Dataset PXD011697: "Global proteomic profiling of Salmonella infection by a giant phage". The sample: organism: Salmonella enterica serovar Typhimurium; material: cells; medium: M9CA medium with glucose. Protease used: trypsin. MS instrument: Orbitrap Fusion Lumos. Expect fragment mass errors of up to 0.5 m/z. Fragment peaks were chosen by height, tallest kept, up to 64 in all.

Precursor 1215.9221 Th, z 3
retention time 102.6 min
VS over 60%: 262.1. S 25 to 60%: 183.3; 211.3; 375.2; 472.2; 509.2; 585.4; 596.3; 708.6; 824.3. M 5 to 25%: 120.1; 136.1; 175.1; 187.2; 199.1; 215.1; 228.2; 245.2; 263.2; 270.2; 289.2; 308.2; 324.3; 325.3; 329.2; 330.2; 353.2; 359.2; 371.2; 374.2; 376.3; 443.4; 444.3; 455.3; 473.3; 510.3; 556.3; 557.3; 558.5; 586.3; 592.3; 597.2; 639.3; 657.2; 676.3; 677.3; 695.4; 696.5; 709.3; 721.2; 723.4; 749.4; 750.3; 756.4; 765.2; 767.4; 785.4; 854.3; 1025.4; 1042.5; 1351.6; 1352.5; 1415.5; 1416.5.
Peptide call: FNLPIPTATGGATQSGYLTLNLPEM[Oxidation]W[Dioxidation]EVSGYNR
Estimated confidence: 40%
Close rivals: something unlisted (confidence 60%)
Observed mass: 3644.744 Da
Fragment ions:
imm F: 120.1
imm Y: 136.1
y1: 175.1
b2-NH3: 245.2
b2: 262.1
y2: 289.2
b3: 375.2
b3 isotope: 376.3
b4-NH3: 455.3
b4: 472.2
b4 isotope: 473.3
y4: 509.2
y4 isotope: 510.3
a5: 557.3
b5: 585.4
b5 isotope: 586.3
y5: 596.3
y5 isotope: 597.2
y6: 695.4
y6 isotope: 696.5
y11++: 708.6
y7: 824.3
b8: 854.3
y8-NH3: 1025.4
y8: 1042.5
y11: 1415.5
y11 isotope: 1416.5